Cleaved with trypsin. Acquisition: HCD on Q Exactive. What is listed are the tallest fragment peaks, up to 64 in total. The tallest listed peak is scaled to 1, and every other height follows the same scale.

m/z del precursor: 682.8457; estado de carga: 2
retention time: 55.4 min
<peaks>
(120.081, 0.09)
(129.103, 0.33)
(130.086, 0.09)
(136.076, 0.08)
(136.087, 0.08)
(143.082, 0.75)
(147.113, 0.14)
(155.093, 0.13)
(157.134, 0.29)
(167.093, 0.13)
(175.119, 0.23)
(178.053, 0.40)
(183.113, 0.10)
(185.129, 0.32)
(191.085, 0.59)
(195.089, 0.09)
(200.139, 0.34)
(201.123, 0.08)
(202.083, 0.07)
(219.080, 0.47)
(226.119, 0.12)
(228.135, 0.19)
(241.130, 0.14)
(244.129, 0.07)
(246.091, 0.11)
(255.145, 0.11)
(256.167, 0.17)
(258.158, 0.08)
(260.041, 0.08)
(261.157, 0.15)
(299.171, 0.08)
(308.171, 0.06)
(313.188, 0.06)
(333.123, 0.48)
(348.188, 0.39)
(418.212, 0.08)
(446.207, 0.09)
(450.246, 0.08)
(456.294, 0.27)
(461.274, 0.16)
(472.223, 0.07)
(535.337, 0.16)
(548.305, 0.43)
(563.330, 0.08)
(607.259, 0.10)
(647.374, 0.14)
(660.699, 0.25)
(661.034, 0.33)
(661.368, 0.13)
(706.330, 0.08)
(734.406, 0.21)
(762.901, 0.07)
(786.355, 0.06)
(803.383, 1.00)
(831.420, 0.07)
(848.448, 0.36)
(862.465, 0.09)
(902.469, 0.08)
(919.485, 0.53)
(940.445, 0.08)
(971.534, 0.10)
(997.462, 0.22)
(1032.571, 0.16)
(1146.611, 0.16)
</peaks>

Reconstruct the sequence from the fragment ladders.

The precursor ion (m/z 682.8457, charge 2+) has a neutral mass of 1363.677 Da.

The y series is read from the C-terminus and starts from water plus a proton (19.018):
y1 147.113: +128.095 = K
y2 261.157: +114.044 = N
y3 348.188: +87.031 = S
y4 461.274: +113.086 = L/I
y5 548.305: +87.031 = S
y6 647.374: +99.069 = V
y7 734.406: +87.032 = S
y8 848.448: +114.042 = N
y9 919.485: +71.037 = A
y10 1032.571: +113.086 = L/I
y11 1146.611: +114.040 = N
Mass difference, last y ion to MH+: 218.07 = a gap that fits A + M(+15.99), or M + S (order open)

b ladder, read from the N-terminal end, beginning with a proton (1.007):
b2 219.080: +218.073 = a gap that fits A + M(+15.99), or M + S (order open)
b3 333.123: +114.043 = N
b4 446.207: +113.084 = L/I

So far the sequence reads [gap 218.073]NLANSVSLSNK, with masses in place of the unread parts. L is written for L/I.

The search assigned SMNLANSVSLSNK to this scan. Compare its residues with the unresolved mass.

SM weighs 218.073, for the gap of 218.073.
Its calculated mass is 1363.677 Da, and the precursor gives 1363.677.

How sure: 0.99
What each peak is: 147.113 = y1; 261.157 = y2; 348.188 = y3; 461.274 = y4; 548.305 = y5; 647.374 = y6; 734.406 = y7; 848.448 = y8; 919.485 = y9; 1032.571 = y10; 1146.611 = y11; 219.080 = b2; 333.123 = b3; 446.207 = b4; 129.103 = y1-H2O; 130.086 = y1-NH3; 244.129 = y2-NH3; 831.420 = y8-NH3; 191.085 = a2; 418.212 = a4; 299.171 = int. NLA